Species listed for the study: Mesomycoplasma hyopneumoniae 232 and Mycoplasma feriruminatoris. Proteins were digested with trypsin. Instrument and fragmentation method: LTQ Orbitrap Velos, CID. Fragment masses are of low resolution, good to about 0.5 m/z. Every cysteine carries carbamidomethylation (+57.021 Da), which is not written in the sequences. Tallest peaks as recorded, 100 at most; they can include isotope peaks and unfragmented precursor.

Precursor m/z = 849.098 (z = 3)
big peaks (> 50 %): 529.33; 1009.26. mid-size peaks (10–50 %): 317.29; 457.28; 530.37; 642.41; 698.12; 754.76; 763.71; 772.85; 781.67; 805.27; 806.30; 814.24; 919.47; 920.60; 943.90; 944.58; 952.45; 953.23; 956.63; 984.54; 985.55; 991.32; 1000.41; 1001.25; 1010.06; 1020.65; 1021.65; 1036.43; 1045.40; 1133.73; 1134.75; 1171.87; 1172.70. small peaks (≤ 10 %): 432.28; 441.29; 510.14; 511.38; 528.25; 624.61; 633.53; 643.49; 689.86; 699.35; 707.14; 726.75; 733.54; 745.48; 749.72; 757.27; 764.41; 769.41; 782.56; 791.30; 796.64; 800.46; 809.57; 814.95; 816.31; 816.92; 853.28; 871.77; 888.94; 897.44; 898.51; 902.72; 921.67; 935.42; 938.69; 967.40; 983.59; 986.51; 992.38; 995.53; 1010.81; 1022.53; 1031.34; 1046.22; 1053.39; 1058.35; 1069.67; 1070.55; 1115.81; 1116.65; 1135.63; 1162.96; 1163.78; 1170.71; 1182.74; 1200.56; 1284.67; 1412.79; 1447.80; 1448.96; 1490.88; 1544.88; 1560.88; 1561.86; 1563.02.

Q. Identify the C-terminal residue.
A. K = lysine.

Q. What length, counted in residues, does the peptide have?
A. It contains 24 residues.

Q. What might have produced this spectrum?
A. KAEGAPSQQSPTTELTNYLPDLGK (confident, 99%)

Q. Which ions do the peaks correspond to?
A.
317.29 → y3
432.28 → y4
457.28 → b5
529.33 → y5
530.37 → y5+i
633.53 → b13-H2O^2
642.41 → y6
643.49 → y6+i
763.71 → b15^2
769.41 → b8
781.67 → y14^2
814.24 → b16^2
888.94 → y16^2
897.44 → b9
898.51 → b9+i
919.47 → y8
920.60 → y8+i
952.45 → b18^2
984.54 → b10
985.55 → b10+i
1009.26 → b19^2
1020.65 → y9
1021.65 → y9+i
1045.40 → y19^2
1133.73 → y10
1134.75 → y10+i
1171.87 → b22^2
1182.74 → b12
1412.79 → b14
1447.80 → y13-NH3
1448.96 → y13-NH3+i
1561.86 → y14
1563.02 → y14+i